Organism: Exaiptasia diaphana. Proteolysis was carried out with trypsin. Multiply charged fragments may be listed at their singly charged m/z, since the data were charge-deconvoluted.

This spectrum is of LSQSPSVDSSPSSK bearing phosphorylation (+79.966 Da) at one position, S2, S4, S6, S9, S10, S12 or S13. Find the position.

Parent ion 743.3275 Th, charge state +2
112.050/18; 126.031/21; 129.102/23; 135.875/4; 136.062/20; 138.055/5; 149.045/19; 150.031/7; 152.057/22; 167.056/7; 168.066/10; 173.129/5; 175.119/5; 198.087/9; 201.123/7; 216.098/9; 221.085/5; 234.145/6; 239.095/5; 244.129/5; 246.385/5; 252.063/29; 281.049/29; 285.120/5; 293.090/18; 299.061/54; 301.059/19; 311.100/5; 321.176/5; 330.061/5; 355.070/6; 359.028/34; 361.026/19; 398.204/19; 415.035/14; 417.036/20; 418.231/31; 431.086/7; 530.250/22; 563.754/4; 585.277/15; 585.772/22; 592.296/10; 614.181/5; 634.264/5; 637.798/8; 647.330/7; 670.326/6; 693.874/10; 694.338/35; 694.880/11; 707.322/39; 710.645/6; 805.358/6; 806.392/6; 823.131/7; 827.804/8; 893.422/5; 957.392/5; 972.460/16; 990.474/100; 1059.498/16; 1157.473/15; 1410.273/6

The position is S4, as in LSQS(ph)PSVDSSPSSK. Agreement with b2 at 201.123 and y11 at 1157.473 is found for S4 but not for S2. When tested against y9 at 893.422 and y10 at 990.474, the placement at S4 holds and the placement at S6 does not. y6 at 592.296, y7 at 707.322 and y10 at 990.474 can be matched with the modification on S4, but not with it on S9.

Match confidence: 99%
Marked peaks: 129.10 is y1-H2O; 173.13 is a2; 201.12 is b2; 234.15 is y2; 321.18 is y3; 398.20 is b4-H3PO4; 418.23 is y4; 530.25 is y11-H3PO4^2+; 592.30 is y6; 634.26 is y12-H2O^2+; 637.80 is y13-H3PO4^2+; 694.34 is parent-H3PO4^2+; 707.32 is y7; 806.39 is y8; 893.42 is y9; 972.46 is y10-H2O; 990.47 is y10; 1059.50 is y11-H3PO4; 1157.47 is y11